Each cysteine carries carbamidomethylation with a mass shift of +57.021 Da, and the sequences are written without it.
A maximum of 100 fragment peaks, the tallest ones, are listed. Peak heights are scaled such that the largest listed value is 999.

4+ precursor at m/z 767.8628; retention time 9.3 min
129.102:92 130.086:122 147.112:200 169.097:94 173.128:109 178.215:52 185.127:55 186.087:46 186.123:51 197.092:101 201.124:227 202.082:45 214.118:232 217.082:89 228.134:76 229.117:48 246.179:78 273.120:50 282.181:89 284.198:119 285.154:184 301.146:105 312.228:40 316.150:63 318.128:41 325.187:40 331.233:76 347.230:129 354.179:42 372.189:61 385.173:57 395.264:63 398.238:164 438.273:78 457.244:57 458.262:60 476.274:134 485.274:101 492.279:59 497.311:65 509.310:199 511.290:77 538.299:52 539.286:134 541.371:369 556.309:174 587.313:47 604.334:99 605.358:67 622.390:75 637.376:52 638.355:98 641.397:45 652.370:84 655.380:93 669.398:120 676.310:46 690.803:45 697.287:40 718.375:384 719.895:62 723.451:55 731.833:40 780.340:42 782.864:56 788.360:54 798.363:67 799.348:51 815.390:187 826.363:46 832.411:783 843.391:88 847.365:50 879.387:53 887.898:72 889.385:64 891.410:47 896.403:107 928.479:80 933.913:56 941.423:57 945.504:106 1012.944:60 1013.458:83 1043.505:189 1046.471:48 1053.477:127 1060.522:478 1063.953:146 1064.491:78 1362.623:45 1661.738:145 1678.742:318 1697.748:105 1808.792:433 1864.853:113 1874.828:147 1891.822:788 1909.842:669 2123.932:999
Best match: VNSEGEFDKDRDSISETVDLNNQETVK
Probability correct: 0.99
Modified residues: none
Formula: C126H202N36O53
Bond coverage: 13 of 26
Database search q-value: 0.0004
Order not shown by the fragments: V1-N2, E4-E16
Ions assigned: 2123.932 is b19, 1891.822 is b17-H2O, 832.411 is y7, 1909.842 is b17, 1060.522 is y9, 1808.792 is b16, 718.375 is y6, 214.118 is b2, 201.124 is internal SI, 147.112 is y1, 1043.505 is y9-NH3, 815.390 is y7-NH3, 1661.738 is b15-H2O, 476.274 is y4, 347.230 is y3, 1053.477 is b19-H2O^2, 130.086 is y1-NH3, 173.128 is internal SI-CO, 896.403 is b16-NH3^2, 945.504 is y8, 301.146 is b3, 197.092 is b2-NH3, 604.334 is y5, 129.102 is y1-H2O, 217.082 is internal SE, 928.479 is y8-NH3, 246.179 is y2, 228.134 is internal LN, 316.150 is internal DSI, 458.262 is y4-H2O, 788.360 is b14-NH3^2, 186.123 is a2, 229.117 is internal DL, 587.313 is y5-NH3, 202.082 is internal NS, 318.128 is internal SET

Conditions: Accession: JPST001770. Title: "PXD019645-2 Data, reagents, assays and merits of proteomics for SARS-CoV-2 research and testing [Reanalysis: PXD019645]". Proteins were digested with trypsin. Analysis was carried out on Orbitrap Fusion Lumos.